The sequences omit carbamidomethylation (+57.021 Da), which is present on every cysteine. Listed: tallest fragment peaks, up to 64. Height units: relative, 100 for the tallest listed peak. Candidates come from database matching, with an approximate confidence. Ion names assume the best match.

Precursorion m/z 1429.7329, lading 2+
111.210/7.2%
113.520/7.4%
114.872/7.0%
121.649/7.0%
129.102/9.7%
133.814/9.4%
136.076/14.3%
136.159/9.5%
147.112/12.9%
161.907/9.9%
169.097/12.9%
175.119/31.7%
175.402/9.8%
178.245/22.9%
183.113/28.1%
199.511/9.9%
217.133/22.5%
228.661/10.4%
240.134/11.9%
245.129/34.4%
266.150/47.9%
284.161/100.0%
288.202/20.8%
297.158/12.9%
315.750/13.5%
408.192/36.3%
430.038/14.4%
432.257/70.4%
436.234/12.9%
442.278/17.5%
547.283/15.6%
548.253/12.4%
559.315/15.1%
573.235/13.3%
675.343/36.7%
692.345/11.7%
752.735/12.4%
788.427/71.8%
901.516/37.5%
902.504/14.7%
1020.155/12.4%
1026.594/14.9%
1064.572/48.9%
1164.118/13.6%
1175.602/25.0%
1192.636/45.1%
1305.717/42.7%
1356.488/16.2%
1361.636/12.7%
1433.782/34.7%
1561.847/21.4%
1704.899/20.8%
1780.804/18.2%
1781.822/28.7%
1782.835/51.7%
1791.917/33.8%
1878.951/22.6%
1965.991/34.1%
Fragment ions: 175.119: y1, 432.257: y4, 547.283: y5, 675.343: y6, 788.427: y7, 901.516: y8, 1064.572: y9, 1192.636: y10, 1305.717: y11, 1433.782: y12, 1561.847: y13, 1704.899: y14, 1791.917: y15, 1878.951: y16, 1965.991: y17, 1175.602: y10-NH3, 183.113: b2-H2O, 284.161: b3-H2O, 217.133: internal PF-CO, 245.129: internal PF, 408.192: internal PFY, 136.076: immonium Y
Suggested sequence: VTTIPFYASSSE(me)QQIQYIIQDASVR [fairly high]
Elemental formula: C128H200N32O42
Monoisotopic mass: 2857.4498 Da
Matched intensity: 60%
Backbone bonds with an ion: 15 of 24
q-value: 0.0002
Precursor neutral mass: 2857.451 Da

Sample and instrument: The material is from Prevotella intermedia ATCC 25611 = DSM 20706. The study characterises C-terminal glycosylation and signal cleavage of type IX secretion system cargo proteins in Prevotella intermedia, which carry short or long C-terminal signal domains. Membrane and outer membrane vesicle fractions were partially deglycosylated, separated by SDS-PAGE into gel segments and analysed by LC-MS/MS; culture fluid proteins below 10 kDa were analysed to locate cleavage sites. Sample conditions: strain: ATCC 25611; medium: brain-heart infusion and tryptic soy broth with hemin, vitamin K and cysteine; time: 24 h growth. Digestion enzyme: trypsin. The instrument used was Orbitrap Fusion Lumos.